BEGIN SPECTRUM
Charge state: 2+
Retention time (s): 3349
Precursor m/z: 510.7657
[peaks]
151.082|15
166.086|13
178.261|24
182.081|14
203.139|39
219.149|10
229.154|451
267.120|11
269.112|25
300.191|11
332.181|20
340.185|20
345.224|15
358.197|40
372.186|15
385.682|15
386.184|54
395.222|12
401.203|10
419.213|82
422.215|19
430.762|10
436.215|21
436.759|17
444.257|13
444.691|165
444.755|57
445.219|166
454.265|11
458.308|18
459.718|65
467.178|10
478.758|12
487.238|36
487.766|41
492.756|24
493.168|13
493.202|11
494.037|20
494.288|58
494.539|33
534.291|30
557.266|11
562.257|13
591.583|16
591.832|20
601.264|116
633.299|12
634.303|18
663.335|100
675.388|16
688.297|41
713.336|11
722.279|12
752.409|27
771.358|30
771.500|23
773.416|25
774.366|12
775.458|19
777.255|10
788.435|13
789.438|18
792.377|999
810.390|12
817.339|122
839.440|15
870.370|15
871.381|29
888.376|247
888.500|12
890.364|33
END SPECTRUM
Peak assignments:
229.154 y2 +PL
358.197 y3 +E
487.238 y4 +E
713.336 y6 +PE
810.390 y7 +P
534.291 b5
663.335 b6 +E
792.377 b7 +E
340.185 y3-H2O
774.366 b7-H2O
Leading candidate: LPPPEEEPL
How sure: secure, 99%
Modifications: none
Bonds covered: 5 of 8
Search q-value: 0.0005
From protein: NADH-cytochrome b5 reductase 3 (CYB5R3, P00387)
Position in protein: 262-270
Order taken from the database: L1-P2, P4-E5, P8-L9
Probable co-eluting peptide: M[+15.9949]PQDLSEAL (2+), giving y2 203.139, y3 332.181, y4 419.213, b5 601.264, b6 688.297, b7 817.339, b8 888.376

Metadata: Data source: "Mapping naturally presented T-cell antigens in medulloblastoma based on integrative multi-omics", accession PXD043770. The sample material stems from Homo sapiens. Conditions of this sample: material: brain tumor tissue; clinical group: medulloblastoma; extract: HLA class I immunoprecipitation (W6/32). No protease step here; the peptides were measured undigested. Run on Orbitrap Fusion Lumos, fragmented with CID.